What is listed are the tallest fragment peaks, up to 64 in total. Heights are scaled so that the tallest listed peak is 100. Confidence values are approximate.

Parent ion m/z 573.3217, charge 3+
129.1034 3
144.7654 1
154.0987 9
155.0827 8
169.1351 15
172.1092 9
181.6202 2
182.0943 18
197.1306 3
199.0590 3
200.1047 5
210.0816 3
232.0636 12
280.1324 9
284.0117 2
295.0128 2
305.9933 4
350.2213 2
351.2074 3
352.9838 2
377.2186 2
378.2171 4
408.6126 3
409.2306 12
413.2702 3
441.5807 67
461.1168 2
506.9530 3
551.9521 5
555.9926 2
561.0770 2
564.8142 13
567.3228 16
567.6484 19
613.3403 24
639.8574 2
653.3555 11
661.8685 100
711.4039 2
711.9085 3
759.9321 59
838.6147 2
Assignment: QAPVPPPKPASRN[+0.9840]TTR
Confidence in the match: 90%
Alternatives: -
Molecular formula: C74H124N24O23
Calculated monoisotopic mass: 1716.9271 Da
Mass error: +9.4 ppm
Matched intensity: 67%
Bond coverage: 6 of 15
Protein: Phosphatase and actin regulator 2 (PHACTR2, O75167)
Residues: 203-218
Species: Homo sapiens
Measured neutral mass: 1716.943 Da
Residues whose order the peaks leave open: Q1-A2, P7-N13, T14-R16
Peak assignments: 169.1351 = PV-CO internal; 172.1092 = a2; 182.0943 = b2-H2O; 197.1306 = PV internal; 200.1047 = b2; 280.1324 = b3-NH3; 377.2186 = y3; 378.2171 = b4-H2O; 506.9530 = y14+++; 564.8142 = y10++; 567.3228 = parent-H2O+++; 567.6484 = parent-NH3+++; 613.3403 = y11++; 653.3555 = y12-NH3++; 661.8685 = y12++; 711.4039 = y13++; 711.9085 = y13++ 13C; 759.9321 = y14++

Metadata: In terms of species, the sample is from Homo sapiens. Proteolysis: trypsin. For these spectra the fragmentation method was HCD.